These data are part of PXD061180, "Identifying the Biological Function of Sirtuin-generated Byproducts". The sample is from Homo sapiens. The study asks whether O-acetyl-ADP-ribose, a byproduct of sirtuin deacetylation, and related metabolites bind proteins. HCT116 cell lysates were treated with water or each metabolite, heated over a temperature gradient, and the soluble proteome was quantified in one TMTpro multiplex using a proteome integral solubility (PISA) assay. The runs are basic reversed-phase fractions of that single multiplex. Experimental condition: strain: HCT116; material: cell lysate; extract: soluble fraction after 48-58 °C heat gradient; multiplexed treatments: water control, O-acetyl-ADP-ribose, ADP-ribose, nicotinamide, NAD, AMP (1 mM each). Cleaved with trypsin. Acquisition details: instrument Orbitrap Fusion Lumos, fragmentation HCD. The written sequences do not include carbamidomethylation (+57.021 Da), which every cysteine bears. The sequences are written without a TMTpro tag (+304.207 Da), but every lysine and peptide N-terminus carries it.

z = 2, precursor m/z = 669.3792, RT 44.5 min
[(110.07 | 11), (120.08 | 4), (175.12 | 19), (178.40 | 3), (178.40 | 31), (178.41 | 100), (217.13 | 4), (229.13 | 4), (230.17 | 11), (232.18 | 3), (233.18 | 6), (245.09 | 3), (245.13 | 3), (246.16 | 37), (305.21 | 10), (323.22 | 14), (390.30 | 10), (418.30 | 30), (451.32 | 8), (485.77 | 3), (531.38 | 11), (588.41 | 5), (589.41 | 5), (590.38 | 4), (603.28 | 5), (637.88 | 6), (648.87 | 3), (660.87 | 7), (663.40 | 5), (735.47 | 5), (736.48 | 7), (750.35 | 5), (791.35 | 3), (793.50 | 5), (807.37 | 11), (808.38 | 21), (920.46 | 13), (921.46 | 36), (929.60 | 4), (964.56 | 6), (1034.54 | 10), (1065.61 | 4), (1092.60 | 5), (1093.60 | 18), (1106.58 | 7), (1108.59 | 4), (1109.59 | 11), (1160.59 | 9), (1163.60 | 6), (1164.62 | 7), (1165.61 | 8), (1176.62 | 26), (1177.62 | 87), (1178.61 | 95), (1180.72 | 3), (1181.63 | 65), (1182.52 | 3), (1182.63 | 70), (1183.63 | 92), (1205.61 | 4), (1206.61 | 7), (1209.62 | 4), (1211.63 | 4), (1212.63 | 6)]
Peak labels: y1 +R 175.12, y2 +A 246.16, y7 603.28, y8 +F 750.35, y9 +G 807.37, y10 +L 920.46, b1 +L 418.30, b2 +L 531.38, b3 +G 588.41, b4 +F 735.47, b9 1092.60, y2-NH3 229.13, a1 390.30, immonium F 120.08, whole tag 305.21
Shortlist:
  LLGFGGGGEAR 99%
Monoisotopic mass: 1336.7424 Da; Explained intensity: 17%; Cleavages seen: 6 of 10; From protein: Isoform 2 of Oxidation resistance protein 1 (OXR1, Q8N573-2); Residues: 22-32; Observed mass: 1336.744 Da; Stretches of unproven order: G5-E9